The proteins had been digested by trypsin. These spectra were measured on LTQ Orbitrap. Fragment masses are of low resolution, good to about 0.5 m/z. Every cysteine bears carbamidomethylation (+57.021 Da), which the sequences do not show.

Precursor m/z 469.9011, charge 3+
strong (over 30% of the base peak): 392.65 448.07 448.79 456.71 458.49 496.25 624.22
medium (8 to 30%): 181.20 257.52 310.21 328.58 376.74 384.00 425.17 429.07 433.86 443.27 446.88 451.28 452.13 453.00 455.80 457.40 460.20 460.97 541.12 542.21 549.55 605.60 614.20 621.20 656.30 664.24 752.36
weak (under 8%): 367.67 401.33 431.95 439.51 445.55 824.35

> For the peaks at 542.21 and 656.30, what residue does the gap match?
A difference of 114.09 is observed; it matches asparagine (N), residue mass 114.04.

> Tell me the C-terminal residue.
Arginine, symbol R.

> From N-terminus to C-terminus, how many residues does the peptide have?
It has 10 residues.

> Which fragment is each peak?
ion	m/z
y1	181.20
y2	310.21
b5++	328.58
y5-H2O++	367.67
y5++	376.74
b6++	392.65
a3	401.33
b3	429.07
y6++	433.86
b7++	456.71
y3	496.25
b4	542.21
b9++	614.20
y4	624.22
b5	656.30
y5	752.36

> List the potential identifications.
HYQINQQWER[+6.0201] (high, 99%)

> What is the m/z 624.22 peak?
m/z 624.22 is due to y4, that is, the last 4 residues (QWER), charge 1+.

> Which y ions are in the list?
y1, y2, y3, y4, y5 and y6.

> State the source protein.
Fibronectin (Fn1, P11276), residues 59 to 68.